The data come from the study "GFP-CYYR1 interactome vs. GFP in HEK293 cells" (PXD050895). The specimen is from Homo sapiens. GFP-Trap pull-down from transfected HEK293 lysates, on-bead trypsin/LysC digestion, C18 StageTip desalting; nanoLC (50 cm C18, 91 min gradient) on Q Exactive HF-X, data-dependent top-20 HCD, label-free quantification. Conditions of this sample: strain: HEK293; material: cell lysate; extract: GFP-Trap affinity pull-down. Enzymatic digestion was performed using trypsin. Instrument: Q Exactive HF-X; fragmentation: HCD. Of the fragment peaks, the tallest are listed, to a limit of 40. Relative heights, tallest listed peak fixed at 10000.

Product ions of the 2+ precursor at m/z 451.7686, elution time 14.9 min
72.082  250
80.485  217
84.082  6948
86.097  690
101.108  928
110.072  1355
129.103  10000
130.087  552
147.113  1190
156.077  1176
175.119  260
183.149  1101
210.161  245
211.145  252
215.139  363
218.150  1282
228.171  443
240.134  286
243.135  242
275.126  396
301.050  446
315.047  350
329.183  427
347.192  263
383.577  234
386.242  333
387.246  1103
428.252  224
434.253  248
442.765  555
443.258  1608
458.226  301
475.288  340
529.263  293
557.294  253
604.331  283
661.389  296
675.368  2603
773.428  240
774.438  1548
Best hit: KVAEKEAK
Posterior probability: 99%
Precursor mass error: -0.7 ppm
Explained intensity: 75%
Cleavages seen: 7 of 7
Protein's organism: Homo sapiens
Residues the ladder does not order: none
Interpreted peaks: y1-H2O at 129.10; imm. K-NH3 at 84.08; y6 at 675.37; precursor-NH3²⁺ at 443.26; y7 at 774.44; y2 at 218.15; y1 at 147.11; a1 at 101.11; precursor-H2O²⁺ at 442.77; y1-NH3 at 130.09; b2 at 228.17; y3-H2O at 329.18; y4 at 475.29; int AEKE at 458.23; y5 at 604.33; y3 at 347.19; b2-NH3 at 211.15; imm. V at 72.08; b2-H2O at 210.16; b4 at 428.25